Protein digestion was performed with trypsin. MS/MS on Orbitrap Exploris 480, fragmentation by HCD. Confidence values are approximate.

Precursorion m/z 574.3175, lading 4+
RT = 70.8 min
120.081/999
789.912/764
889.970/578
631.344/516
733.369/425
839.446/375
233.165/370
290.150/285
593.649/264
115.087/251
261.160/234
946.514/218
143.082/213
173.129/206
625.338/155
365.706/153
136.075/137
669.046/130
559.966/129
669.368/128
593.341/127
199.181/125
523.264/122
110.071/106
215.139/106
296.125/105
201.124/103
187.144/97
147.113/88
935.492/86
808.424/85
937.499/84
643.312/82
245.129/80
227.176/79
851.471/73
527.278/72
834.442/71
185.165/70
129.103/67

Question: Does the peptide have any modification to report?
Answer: No modification to report.

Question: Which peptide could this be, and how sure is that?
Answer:
  AAFLLTVLSERPEHHSLAFR (confident)

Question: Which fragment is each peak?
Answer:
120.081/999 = imm F
789.912/764 = y_13^2
889.970/578 = y_15^2
631.344/516 = y_16^3
733.369/425 = y_12^2
839.446/375 = y_14^2
233.165/370 = internal-FL-28
290.150/285 = b_3
593.649/264 = y_15^3
115.087/251 = a_2
261.160/234 = internal-FL
946.514/218 = y_16^2
143.082/213 = b_2
173.129/206 = internal-TV-28
625.338/155 = y_10^2
365.706/153 = y_6^2
136.075/137 = n/a
669.046/130 = n/a
559.966/129 = y_14^3
669.368/128 = n/a
593.341/127 = y_5
199.181/125 = internal-LL-28
523.264/122 = n/a
110.071/106 = imm H
215.139/106 = internal-LT
296.125/105 = n/a
201.124/103 = internal-TV
187.144/97 = internal-LT-28
147.113/88 = n/a
935.492/86 = n/a
808.424/85 = n/a
937.499/84 = y_16-18^2
643.312/82 = n/a
245.129/80 = n/a
227.176/79 = internal-LL
851.471/73 = n/a
527.278/72 = n/a
834.442/71 = n/a
185.165/70 = n/a
129.103/67 = n/a

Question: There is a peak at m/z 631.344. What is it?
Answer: Peak at m/z 631.344, assigned y_16^3: the last 16 residues (LTVLSERPEHHSLAFR), charge 3+.

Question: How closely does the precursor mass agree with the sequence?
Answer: The error is +3.4 ppm relative to the theoretical m/z of 574.3156.

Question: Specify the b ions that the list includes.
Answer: b2 and b3.

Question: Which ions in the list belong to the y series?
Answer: y5, y6, y10, y12, y13, y14, y15 and y16.